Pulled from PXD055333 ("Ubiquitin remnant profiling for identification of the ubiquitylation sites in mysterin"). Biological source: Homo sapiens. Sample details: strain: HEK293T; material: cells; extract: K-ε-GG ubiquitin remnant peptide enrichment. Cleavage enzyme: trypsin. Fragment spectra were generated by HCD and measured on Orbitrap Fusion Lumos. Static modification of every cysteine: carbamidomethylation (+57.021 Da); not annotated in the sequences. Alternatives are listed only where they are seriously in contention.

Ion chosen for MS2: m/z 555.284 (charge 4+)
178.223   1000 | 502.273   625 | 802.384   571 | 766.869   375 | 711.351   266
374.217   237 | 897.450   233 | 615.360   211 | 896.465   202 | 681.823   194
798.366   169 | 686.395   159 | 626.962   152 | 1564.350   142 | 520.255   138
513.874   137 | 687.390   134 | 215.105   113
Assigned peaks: y3 at 374.217, y4 at 502.273, y5 at 615.360, y6 at 686.395, b12(2+) at 766.869, b13(2+) at 802.384
Likeliest peptide: LQHLK[+114.0429]ESHEMGQALQQAR (0.60)